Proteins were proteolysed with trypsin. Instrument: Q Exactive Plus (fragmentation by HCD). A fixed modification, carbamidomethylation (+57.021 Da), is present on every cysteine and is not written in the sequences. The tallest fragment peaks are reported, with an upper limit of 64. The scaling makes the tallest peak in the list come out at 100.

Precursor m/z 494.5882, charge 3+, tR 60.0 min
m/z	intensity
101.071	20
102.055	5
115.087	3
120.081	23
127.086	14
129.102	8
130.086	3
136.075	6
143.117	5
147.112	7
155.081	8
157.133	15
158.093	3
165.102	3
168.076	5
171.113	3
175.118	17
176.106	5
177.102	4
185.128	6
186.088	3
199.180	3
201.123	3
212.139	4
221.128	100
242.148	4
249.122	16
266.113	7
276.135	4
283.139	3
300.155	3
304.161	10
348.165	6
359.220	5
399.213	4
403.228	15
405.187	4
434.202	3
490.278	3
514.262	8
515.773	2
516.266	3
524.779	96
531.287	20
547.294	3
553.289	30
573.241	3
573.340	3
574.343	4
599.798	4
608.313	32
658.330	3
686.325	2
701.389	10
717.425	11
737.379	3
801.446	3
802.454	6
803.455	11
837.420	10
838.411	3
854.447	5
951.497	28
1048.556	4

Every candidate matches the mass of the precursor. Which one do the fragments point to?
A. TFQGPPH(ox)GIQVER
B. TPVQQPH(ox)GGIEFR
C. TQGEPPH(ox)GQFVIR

(A)

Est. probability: 90%
Assignments:
* 101.071 = imm. Q
* 102.055 = imm. E
* 120.081 = imm. F
* 127.086 = internal GP-CO
* 143.117 = internal GI-CO
* 155.081 = internal GP
* 158.093 = y1-NH3
* 171.113 = internal GI
* 175.118 = y1
* 186.088 = internal QG
* 221.128 = a2
* 242.148 = internal IQ
* 249.122 = b2
* 276.135 = internal FQ
* 283.139 = internal QGP
* 304.161 = y2
* 348.165 = internal PPH(ox)
* 403.228 = y3
* 405.187 = internal GPPH(ox)
* 434.202 = b4
* 514.262 = y4-NH3
* 515.773 = y9-H2O^2+
* 516.266 = y9-NH3^2+
* 524.779 = y9^2+
* 531.287 = y4
* 553.289 = y10^2+
* 608.313 = y11-H2O^2+
* 701.389 = y6
* 837.420 = y7-NH3
* 854.447 = y7
* 951.497 = y8
* 1048.556 = y9